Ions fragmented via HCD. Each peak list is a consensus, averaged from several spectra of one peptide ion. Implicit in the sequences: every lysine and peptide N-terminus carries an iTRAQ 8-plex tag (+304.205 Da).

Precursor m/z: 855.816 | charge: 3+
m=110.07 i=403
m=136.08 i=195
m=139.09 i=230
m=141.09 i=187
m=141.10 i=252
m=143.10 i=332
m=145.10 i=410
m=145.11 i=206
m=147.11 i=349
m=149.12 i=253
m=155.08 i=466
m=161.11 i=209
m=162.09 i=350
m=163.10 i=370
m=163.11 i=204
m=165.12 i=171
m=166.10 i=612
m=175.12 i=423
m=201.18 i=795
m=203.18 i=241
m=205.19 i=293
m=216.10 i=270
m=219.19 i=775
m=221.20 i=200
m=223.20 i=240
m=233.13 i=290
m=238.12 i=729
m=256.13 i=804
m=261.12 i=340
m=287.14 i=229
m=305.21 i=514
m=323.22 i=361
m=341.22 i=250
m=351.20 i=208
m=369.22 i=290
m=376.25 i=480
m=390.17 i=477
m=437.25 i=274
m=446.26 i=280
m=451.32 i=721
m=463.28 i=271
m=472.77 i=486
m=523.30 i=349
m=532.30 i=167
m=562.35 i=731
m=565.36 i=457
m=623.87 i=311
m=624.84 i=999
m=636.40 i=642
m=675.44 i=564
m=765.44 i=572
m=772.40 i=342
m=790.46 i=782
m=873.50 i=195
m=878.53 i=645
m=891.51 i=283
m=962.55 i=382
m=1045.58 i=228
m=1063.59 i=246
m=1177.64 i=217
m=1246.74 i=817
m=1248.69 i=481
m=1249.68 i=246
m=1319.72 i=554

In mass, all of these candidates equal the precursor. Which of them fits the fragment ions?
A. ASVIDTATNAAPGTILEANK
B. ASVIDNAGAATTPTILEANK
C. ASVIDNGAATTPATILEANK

A, namely ASVIDTATNAAPGTILEANK. Matches among the b and y ions: 17 for A, 10 for B and 10 for C.

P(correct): 99%
Ions assigned:
* 238.12 = PGT-H2O internal
* 256.13 = PGT internal
* 287.14 = ATN internal
* 305.21 = whole tag
* 369.22 = PGTI internal
* 376.25 = b1
* 451.32 = y1
* 463.28 = b2
* 562.35 = b3
* 565.36 = y2
* 623.87 = y9++
* 636.40 = y3
* 675.44 = b4
* 765.44 = y4
* 790.46 = b5
* 873.50 = b6-H2O
* 878.53 = y5
* 891.51 = b6
* 962.55 = b7
* 1045.58 = b8-H2O
* 1063.59 = b8
* 1177.64 = b9
* 1246.74 = y9
* 1319.72 = b11